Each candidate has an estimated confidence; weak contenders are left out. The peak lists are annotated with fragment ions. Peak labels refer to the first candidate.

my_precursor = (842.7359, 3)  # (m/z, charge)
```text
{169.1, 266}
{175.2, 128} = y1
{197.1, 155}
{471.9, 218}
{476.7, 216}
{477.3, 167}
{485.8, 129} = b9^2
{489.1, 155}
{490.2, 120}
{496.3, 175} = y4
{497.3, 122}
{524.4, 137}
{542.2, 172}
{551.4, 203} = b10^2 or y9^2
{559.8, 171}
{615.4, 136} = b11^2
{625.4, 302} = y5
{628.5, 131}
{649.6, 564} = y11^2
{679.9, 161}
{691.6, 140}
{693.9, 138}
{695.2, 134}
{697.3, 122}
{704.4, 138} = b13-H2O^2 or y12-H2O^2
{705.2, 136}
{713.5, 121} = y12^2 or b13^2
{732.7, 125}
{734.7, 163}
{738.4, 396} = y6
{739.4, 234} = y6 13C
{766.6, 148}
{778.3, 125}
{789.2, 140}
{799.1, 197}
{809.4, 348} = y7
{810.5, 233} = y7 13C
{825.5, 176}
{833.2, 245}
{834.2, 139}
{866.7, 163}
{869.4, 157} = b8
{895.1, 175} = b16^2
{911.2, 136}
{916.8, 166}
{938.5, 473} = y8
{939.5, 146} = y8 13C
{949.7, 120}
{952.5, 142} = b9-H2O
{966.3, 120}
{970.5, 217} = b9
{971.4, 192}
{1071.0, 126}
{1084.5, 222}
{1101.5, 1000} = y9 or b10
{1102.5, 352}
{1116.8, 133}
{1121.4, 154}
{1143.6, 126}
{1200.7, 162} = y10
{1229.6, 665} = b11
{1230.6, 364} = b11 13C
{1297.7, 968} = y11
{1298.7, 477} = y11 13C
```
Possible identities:
#1 ATHIGPYETMQPVYEAIESYAR - 0.99
PTMs: none | Calculated mass: 2525.1897 Da | Precursor error: -1.5 ppm | Share of listed intensity explained: 56% | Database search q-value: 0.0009 | Species: Ruminiclostridium cellulolyticum | Observed mass: 2525.186 Da | Order taken from the database: A1-E8, M10-Q11, V13-Y14, S19-A21

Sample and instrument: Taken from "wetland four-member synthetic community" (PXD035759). enzyme=trypsin. Run on LTQ Orbitrap Elite, fragmented with HCD. Expect fragment mass errors of up to 0.5 m/z.